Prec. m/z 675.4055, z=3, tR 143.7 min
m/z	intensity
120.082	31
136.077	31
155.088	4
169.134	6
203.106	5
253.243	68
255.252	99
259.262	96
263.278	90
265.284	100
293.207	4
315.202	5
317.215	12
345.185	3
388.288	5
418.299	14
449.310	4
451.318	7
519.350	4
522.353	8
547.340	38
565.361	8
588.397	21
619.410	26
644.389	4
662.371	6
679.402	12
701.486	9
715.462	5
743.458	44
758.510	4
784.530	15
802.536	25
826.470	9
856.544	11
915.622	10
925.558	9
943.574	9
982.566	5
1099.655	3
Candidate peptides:
1) (tmtpro)-LEPVLSVGVFNNK(tmtpro) | 99%
Modified residues: a TMTpro tag on the N-terminus and a TMTpro tag on K13
Theoretical neutral mass: 2023.1963 Da
Share of listed intensity explained: 24%
Cleavages seen: 12 of 12
Precursor neutral mass: 2023.195 Da
Annotated peaks: 451.318: y1 | 565.361: y2 | 679.402: y3 | 826.470: y4 | 982.566: y6 | 418.299: b1 | 547.340: b2 | 644.389: b3 | 743.458: b4 | 856.544: b5 | 943.574: b6 | 1099.655: b8 | 662.371: y3-NH3 | 519.350: a2 | 715.462: a4 | 120.082: imm(F)

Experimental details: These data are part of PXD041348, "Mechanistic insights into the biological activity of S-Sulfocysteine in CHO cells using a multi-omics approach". The sample material stems from Cricetulus griseus. The sample: run type: fraction series; strain: CHO-K1 GS; material: cells; extract: tryptic peptides, high pH reversed-phase fraction; fraction: fraction 4. For digestion, trypsin was used. Spectra were acquired on timsTOF Pro.